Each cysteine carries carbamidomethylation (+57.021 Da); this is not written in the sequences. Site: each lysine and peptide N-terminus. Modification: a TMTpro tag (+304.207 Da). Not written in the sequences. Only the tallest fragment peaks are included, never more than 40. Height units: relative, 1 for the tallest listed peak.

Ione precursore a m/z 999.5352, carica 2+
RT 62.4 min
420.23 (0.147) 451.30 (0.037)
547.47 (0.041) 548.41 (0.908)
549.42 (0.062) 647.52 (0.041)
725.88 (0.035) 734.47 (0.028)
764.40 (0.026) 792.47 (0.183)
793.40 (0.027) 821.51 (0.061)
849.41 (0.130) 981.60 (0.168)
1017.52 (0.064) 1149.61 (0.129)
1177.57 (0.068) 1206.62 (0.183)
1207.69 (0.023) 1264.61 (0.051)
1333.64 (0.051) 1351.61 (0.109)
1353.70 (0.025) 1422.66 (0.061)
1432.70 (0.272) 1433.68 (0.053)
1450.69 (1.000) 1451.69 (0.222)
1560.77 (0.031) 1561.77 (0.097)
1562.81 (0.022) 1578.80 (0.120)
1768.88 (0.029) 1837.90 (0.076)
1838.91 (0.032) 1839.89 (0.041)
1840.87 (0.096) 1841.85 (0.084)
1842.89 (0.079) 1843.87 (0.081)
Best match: DQPFGPACSSVPK (confident, 99%)
Modified residues: only the fixed ones
Elemental formula: C76[13C]14H142N18[15N]4O26S
Calculated monoisotopic mass: 1997.0537 Da
Mass error: +1.1 ppm
Intensity explained: 83%
Bonds covered: 11 of 12
From protein: Putative lipoprotein (KY5_4392c, A0A291QC87)
Location: 67-79
Taxon: Streptomyces formicae
Neutral mass: 1997.056 Da
Residues the ladder does not order: P6-A7
Assigned peaks:
420.23 → b1
451.30 → y1
548.41 → y2
549.42 → y2 M+1
647.52 → y3
725.88 → y11++
734.47 → y4
764.40 → a4
792.47 → b4
793.40 → b4 M+1
821.51 → y5
849.41 → b5
981.60 → y6
1017.52 → b7
1149.61 → y8
1177.57 → b8
1206.62 → y9
1207.69 → y9 M+1
1264.61 → b9
1333.64 → b10-H2O
1351.61 → b10
1353.70 → y10
1422.66 → a11
1432.70 → b11-H2O
1450.69 → y11 or b11
1560.77 → y12-H2O
1561.77 → y12-NH3
1562.81 → y12-NH3 M+1
1578.80 → y12

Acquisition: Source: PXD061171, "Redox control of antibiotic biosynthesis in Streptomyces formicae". The sample was obtained from Streptomyces formicae. Recorded for this sample: material: whole-cell biomass; medium: SFM agar; time: 5 days growth. The sample was digested using trypsin. Peptides were fragmented with CID and the spectra were recorded on Orbitrap Eclipse. Fragment tolerance: 0.5 m/z.